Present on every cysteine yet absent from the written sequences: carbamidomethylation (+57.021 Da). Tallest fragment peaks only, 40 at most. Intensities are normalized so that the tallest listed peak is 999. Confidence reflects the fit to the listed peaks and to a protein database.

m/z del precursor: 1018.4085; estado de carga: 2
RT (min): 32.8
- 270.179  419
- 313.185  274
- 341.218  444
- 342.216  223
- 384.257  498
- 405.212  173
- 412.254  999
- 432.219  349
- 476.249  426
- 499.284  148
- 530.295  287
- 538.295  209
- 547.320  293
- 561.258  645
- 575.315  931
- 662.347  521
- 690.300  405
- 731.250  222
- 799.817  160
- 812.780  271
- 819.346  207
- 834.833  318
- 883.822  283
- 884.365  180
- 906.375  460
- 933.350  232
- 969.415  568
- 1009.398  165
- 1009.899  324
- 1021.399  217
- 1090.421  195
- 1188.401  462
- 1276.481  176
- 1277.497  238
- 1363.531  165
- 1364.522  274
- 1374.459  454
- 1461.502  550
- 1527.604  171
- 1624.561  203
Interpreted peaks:
432.219  y3 +QER
561.258  y4 +E
690.300  y5 +E
819.346  y6 +E
906.375  y7 +S
1021.399  y8 +D
1188.401  y9 +S(+79.97)
1374.459  y11 +GE
1461.502  y12 +S
731.250  y12++
1624.561  y13 +Y
812.780  y13++
883.822  y15++ +AA
933.350  y16++ +V
270.179  b3 +GLV
341.218  b4 +A
412.254  b5 +A
575.315  b6 +Y
662.347  b7 +S
1090.421  y9-H3PO4
1276.481  y11-H3PO4
1363.531  y12-H3PO4
834.833  y15-H3PO4++
884.365  y16-H3PO4++
384.257  a5
547.320  a6
969.415  precursor-H3PO4++
1009.398  precursor-H2O++
1009.899  precursor-NH3++
405.212  int. VAAY
1364.522  y12-H3PO4 isotope
Peptide: GLVAAYSGES(+79.97)DSEEEQER
Est. probability: 0.99
Modifications: phosphorylation on S10 | Elemental formula: C79H123N22O39P | Theoretical neutral mass: 2034.8055 Da | Precursor error: -1.5 ppm | Matched intensity: 84% | Bond coverage: 13 of 17 | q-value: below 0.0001 | Protein's organism: Homo sapiens

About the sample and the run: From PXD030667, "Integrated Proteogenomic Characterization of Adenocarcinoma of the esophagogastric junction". The sample under study is from Homo sapiens. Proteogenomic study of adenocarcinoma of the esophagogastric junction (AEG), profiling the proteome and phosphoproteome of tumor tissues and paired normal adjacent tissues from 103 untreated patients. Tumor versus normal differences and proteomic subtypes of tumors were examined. Digestion enzyme: trypsin. Acquisition was done on autoflex.